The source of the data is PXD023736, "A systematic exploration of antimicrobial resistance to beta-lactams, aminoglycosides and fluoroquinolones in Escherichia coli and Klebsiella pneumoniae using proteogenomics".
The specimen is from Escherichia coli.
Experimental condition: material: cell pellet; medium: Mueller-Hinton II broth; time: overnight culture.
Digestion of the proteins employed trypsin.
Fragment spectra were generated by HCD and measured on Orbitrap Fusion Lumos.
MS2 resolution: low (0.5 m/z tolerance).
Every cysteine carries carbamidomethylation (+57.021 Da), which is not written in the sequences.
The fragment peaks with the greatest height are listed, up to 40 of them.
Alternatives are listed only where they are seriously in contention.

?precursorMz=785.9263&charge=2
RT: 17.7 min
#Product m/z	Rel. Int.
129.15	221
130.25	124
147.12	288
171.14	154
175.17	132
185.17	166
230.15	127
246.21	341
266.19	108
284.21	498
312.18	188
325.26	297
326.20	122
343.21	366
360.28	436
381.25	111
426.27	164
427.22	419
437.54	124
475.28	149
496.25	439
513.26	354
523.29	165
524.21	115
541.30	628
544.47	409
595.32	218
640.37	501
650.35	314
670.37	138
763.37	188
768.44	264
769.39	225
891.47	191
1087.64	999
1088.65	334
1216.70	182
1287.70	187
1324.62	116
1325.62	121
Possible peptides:
- GLLAEPVQIHSHGGR (confident, 99%)
Calculated monoisotopic mass: 1569.8376 Da | Error: +0.3 ppm | Explained intensity: 45% | Cleavages seen: 11 of 14 | Source protein: Citrate lyase alpha chain (citF, P75726) | Measured neutral mass: 1569.838 Da | Residues the ladder does not order: G1-L2, P6-V7, H12-G13
Identified fragments:
* 175.17 = y(1)
* 426.27 = y(4)
* 513.26 = y(5)
* 650.35 = y(6)
* 763.37 = y(7)
* 891.47 = y(8)
* 1087.64 = y(10)
* 544.47 = y(10)++
* 1216.70 = y(11)
* 1287.70 = y(12)
* 171.14 = b(2)
* 284.21 = b(3)
* 670.37 = b(13)++
* 266.19 = b(3)-H2O
* 496.25 = y(9)++ or y(5)-NH3
* 1088.65 = y(10) M+1